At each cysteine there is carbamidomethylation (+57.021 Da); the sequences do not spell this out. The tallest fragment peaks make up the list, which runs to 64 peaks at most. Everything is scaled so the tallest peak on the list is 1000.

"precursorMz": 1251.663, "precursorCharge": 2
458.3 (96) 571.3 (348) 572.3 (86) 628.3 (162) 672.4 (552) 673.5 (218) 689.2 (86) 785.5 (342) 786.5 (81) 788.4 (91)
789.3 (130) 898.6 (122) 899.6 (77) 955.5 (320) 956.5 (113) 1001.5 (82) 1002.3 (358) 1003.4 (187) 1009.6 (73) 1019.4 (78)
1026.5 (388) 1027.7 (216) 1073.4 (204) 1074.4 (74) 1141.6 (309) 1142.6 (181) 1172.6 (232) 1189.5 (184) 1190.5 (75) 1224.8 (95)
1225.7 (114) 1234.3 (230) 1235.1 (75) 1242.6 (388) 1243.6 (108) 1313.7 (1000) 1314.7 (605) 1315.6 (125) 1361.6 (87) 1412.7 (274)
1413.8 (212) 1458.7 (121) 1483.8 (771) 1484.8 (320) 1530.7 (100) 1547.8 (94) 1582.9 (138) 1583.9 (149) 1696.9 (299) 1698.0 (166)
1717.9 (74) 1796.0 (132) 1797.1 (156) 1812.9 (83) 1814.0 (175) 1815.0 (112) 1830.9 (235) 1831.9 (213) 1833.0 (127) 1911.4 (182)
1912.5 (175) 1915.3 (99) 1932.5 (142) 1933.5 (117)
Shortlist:
  QYNSVDVNVAVATDAGLITPIVSR [99%]
Modified residues: none
Calculated monoisotopic mass: 2501.3126 Da
Bond coverage: 12 of 23
Neutral mass: 2501.311 Da
Residues the ladder does not order: Q1-D6, A12-T13, G16-L17, P20-R24
Fragment annotation: {"571.3": "y5+", "572.3": "y5+ isotope", "672.4": "y6+", "673.5": "y6+ isotope", "689.2": "b6-H2O+", "785.5": "y7+", "786.5": "y7+ isotope", "788.4": "b7-H2O+", "789.3": "b7-NH3+", "898.6": "y8+ or y18++", "955.5": "y9+", "956.5": "y9+ isotope", "1001.5": "b9-H2O+", "1002.3": "b9-NH3+", "1003.4": "b9-NH3+ isotope", "1009.6": "y10-NH3+", "1019.4": "b9+", "1026.5": "y10+", "1027.7": "y10+ isotope", "1073.4": "b10-NH3+", "1074.4": "b10-NH3+ isotope", "1141.6": "y11+", "1142.6": "y11+ isotope", "1172.6": "b11-NH3+", "1189.5": "b11+", "1190.5": "b11+ isotope", "1225.7": "y12-NH3+", "1313.7": "y13+", "1314.7": "y13+ isotope", "1361.6": "b13+", "1412.7": "y14+", "1413.8": "y14+ isotope", "1483.8": "y15+", "1484.8": "y15+ isotope", "1530.7": "b15-NH3+", "1547.8": "b15+", "1582.9": "y16+", "1583.9": "y16+ isotope", "1696.9": "y17+", "1698.0": "y17+ isotope", "1717.9": "b17+", "1796.0": "y18+", "1797.1": "y18+ isotope", "1812.9": "b18-H2O+", "1830.9": "b18+", "1831.9": "b18+ isotope"}

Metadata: organism=Magallana gigas. Experimental condition: material: gill mitochondria; extract: phosphoprotein-enriched mitochondrial proteins. The digesting enzyme was trypsin. Fragment m/z values are accurate only to about 0.5.